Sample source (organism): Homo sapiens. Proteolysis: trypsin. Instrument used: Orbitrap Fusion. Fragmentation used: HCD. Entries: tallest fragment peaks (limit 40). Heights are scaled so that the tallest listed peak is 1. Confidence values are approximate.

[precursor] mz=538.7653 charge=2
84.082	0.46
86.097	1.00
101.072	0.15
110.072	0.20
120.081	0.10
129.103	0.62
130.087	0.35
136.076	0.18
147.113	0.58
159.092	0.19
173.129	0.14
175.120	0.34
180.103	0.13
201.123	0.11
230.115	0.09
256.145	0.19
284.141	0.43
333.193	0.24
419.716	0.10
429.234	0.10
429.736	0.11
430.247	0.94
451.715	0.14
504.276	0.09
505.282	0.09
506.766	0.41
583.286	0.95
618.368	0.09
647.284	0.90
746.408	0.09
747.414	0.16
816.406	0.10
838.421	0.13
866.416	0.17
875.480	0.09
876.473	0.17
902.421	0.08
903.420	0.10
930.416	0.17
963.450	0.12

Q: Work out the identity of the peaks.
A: 84.082 = immonium K-NH3, 86.097 = immonium L/I, 129.103 = y1-H2O, 130.087 = y1-NH3, 147.113 = y1, 159.092 = immonium W, 256.145 = int. PW-CO, 284.141 = int. PW, 333.193 = y2, 430.247 = y3, 506.766 = p-CH4SO++, 583.286 = b5-CH4SO, 647.284 = b5, 816.406 = y6, 866.416 = b7-CH4SO, 902.421 = a7, 930.416 = b7, 963.450 = y7

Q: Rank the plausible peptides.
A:
1) LM(+15.99)DRDPWK (99%)

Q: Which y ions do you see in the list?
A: y1, y2, y3, y6 and y7.